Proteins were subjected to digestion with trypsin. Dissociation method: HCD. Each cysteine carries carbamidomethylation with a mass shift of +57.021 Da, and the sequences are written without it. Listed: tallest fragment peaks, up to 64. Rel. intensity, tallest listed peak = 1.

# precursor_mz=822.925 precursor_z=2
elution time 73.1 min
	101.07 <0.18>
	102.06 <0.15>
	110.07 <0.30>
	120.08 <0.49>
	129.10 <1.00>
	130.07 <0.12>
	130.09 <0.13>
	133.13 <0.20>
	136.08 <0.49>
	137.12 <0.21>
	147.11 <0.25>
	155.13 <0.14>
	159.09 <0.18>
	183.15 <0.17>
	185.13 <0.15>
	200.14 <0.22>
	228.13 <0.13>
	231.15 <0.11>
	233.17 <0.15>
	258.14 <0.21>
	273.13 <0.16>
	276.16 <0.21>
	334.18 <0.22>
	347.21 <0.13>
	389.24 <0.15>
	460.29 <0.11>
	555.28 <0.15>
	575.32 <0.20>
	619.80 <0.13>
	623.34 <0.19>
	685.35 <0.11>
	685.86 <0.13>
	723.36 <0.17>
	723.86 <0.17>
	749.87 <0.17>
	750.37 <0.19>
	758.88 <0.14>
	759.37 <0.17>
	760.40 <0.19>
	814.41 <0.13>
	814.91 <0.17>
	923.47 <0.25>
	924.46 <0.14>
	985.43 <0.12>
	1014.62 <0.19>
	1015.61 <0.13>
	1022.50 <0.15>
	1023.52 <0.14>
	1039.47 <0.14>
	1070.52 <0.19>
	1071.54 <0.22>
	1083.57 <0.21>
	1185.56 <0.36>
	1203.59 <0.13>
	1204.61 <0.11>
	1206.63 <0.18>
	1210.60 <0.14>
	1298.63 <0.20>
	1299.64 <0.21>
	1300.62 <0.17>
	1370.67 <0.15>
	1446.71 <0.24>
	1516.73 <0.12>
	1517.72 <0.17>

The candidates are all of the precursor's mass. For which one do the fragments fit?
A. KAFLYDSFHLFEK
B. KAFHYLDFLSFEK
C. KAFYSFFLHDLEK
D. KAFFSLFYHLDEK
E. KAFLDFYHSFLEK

E, i.e. KAFLDFYHSFLEK.

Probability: 99%
Matched peaks: 102.06 = immonium E, 110.07 = immonium H, 120.08 = immonium F, 129.10 = y1-H2O, 130.09 = y1-NH3, 136.08 = immonium Y, 147.11 = y1, 200.14 = b2, 258.14 = y2-H2O, 276.16 = y2, 347.21 = b3, 389.24 = y3, 460.29 = b4, 555.28 = b9++, 575.32 = b5, 619.80 = b10-H2O++, 623.34 = y5, 685.35 = b11++, 723.36 = y11++, 723.86 = y11++ M+1, 749.87 = b12++, 750.37 = y12-NH3++, 758.88 = y12++, 760.40 = y6, 814.41 = prec-NH3++, 814.91 = prec-NH3++ M+1, 923.47 = y7, 1022.50 = b8, 1070.52 = y8, 1071.54 = y8 M+1, 1185.56 = y9, 1298.63 = y10, 1299.64 = y10 M+1, 1516.73 = y12, 1517.72 = y12 M+1